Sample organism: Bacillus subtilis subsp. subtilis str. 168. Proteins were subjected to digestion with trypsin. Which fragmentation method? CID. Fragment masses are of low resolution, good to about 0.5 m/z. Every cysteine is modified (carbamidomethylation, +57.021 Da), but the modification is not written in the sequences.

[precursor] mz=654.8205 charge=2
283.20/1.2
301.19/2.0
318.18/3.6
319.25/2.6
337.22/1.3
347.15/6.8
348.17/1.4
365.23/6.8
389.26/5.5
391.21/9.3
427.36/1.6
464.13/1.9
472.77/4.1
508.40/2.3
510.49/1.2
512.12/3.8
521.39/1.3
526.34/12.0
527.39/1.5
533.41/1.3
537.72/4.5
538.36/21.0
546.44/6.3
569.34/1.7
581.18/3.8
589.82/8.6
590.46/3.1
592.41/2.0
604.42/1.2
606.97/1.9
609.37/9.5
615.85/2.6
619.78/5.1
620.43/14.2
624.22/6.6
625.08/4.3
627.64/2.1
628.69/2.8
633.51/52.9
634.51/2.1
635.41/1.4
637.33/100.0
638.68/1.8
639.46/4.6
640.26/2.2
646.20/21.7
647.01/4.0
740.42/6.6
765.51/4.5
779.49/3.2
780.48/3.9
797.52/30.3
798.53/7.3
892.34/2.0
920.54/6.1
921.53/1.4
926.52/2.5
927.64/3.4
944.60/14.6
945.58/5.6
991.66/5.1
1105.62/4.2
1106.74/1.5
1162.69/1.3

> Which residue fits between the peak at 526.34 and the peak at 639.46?
For a gap of 113.12, the match is leucine or isoleucine (L/I), with residue mass 113.08.

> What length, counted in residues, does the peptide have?
Peptide length = 12 residues.

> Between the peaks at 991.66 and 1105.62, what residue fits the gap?
Peak-to-peak difference 113.96; matches asparagine (N), residue mass 114.04.

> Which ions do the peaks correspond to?
318.18 y3; 389.26 y4; 526.34 y5; 639.46 y6; 740.42 y7; 797.52 y8; 944.60 y9; 546.44 y10++; 589.82 y11++; 365.23 b3; 920.54 b8; 991.66 b9; 1105.62 b10; 508.40 y5-H2O; 779.49 y8-H2O; 780.48 y8-NH3; 926.52 y9-H2O; 927.64 y9-NH3; 347.15 b3-H2O; 765.51 b7-H2O; 646.20 parent-H2O++; 527.39 y5 isotope; 798.53 y8 isotope; 921.53 b8 isotope; 945.58 y9 isotope; 1106.74 b10 isotope

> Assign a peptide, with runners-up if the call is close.
(carb)-SSFFGTLHANGK [85%] or something else [15%]

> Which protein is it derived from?
Malonate-semialdehyde dehydrogenase (iolA, P42412), residues 454 to 465.

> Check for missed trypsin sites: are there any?
No missed cleavages.

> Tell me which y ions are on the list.
y3, y4, y5, y6, y7, y8, y9, y10 and y11.